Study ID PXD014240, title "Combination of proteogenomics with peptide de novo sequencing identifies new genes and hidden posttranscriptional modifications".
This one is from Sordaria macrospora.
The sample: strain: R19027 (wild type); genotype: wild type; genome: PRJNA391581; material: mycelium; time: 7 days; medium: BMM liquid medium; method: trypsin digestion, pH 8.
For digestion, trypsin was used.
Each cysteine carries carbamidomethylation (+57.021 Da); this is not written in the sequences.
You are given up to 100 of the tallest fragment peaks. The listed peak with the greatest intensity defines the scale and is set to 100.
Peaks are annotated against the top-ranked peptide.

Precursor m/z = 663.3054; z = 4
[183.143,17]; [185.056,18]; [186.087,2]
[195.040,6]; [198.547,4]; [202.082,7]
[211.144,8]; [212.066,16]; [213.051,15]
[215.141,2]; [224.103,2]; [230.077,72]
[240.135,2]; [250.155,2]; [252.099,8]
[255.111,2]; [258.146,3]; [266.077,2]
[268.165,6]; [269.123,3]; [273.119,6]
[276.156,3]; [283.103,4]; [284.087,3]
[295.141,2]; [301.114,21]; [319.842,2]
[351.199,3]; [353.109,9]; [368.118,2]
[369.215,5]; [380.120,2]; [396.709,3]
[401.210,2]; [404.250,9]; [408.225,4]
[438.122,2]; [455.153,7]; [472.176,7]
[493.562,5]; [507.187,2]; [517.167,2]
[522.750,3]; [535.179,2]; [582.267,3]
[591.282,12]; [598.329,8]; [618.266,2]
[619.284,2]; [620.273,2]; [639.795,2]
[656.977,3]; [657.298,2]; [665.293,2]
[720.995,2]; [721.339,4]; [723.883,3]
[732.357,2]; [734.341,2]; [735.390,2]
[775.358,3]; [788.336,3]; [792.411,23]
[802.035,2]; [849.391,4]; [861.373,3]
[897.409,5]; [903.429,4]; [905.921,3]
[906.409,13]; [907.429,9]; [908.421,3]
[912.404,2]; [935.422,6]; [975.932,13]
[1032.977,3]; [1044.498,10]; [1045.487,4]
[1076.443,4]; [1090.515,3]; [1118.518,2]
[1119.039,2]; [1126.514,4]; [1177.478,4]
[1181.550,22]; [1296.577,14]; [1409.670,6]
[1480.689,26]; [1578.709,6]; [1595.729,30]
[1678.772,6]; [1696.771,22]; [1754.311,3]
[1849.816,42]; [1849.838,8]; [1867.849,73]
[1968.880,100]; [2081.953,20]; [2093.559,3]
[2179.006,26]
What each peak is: 276.156 y2, 404.250 y3, 598.329 y5, 735.390 y6, 792.411 y7, 396.709 y7++, 907.429 y8, 1044.498 y9, 522.750 y9++, 1181.550 y10, 591.282 y10++, 1296.577 y11, 1409.670 y12, 1480.689 y13, 1595.729 y14, 1696.771 y15, 905.921 y16++, 1867.849 y17, 1968.880 y18, 656.977 y18+++, 2081.953 y19, 2179.006 y20, 1118.518 y21++, 230.077 b2, 301.114 b3, 472.176 b5, 620.273 b18+++, 258.146 y2-H2O, 582.267 y10-H2O++, 639.795 y11-H2O++, 732.357 y13-NH3++, 1578.709 y14-NH3, 1678.772 y15-H2O, 897.409 y16-NH3++, 1849.838 y17-H2O, 975.932 y18-H2O++, 1032.977 y19-NH3++, 212.066 b2-H2O, 213.051 b2-NH3, 283.103 b3-H2O, 284.087 b3-NH3, 455.153 b5-NH3, 665.293 b7-NH3, 202.082 a2, 273.119 a3, 186.087 internal-NA, 211.144 internal-PL, 215.141 internal-LT, 268.165 internal-GPL, 269.123 internal-NGP, 369.215 internal-GPLT
Best hit: DNANGPLTGNTDALDHHDGHGHKEK, almost certain
Modifications: none
Molecular formula: C108H164N38O41
Calculated monoisotopic mass: 2649.1916 Da
Precursor mass error: +0.3 ppm
Intensity explained: 74%
Cleavages seen: 21 of 24
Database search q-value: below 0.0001
Taxon: Sordaria macrospora